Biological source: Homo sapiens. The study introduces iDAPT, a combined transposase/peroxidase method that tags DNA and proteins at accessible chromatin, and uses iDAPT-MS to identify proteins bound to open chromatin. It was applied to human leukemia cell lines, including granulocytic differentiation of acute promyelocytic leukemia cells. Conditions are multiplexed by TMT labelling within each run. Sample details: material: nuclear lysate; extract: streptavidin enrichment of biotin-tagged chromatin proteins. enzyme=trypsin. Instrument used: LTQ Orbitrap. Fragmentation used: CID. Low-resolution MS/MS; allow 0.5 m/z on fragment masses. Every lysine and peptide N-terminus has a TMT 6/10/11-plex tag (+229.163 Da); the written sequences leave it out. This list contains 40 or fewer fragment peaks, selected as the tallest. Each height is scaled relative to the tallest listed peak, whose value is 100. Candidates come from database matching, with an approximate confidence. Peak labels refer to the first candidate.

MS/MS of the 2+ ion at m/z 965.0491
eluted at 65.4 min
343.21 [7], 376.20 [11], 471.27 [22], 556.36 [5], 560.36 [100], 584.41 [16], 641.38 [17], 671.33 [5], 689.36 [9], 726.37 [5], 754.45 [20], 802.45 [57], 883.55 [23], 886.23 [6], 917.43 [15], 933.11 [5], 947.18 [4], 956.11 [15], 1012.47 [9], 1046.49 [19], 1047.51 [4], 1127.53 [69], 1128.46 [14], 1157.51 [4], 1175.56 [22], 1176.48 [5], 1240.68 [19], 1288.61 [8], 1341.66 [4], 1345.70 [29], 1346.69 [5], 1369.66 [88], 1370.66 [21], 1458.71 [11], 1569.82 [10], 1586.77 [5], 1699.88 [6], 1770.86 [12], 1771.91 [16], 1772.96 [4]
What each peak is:
  343.21 b(1)
  376.20 y(1)
  471.27 b(2)
  556.36 a(3)
  560.36 y(3)
  584.41 b(3)
  641.38 b(4)
  671.33 y(4)-H2O
  689.36 y(4)
  726.37 a(5)
  754.45 b(5)
  802.45 y(5)
  883.55 b(6)
  917.43 y(6)
  956.11 parent-H2O++
  1012.47 b(7)
  1046.49 y(7)
  1047.51 y(7) iso1
  1127.53 b(8)
  1128.46 b(8) iso1
  1157.51 y(8)-H2O
  1175.56 y(8)
  1176.48 y(8) iso1
  1240.68 b(9)
  1288.61 y(9)
  1341.66 a(10)
  1345.70 y(10)
  1346.69 y(10) iso1
  1369.66 b(10)
  1370.66 b(10) iso1
  1458.71 y(11)
  1569.82 y(12)-NH3
  1586.77 y(12)
Peptide call: LQLGIEEDLEPSK
Confidence in the match: 99%
Chemical formula: C80[13C]8H147N17[15N]2O28
Explained intensity: 93%
Backbone bonds with an ion: 11 of 12
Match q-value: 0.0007
Source protein: Isoform 8 of Ubiquitin carboxyl-terminal hydrolase 48 (USP48, Q86UV5-8)
Position in protein: 382-394
Precursor neutral mass: 1928.084 Da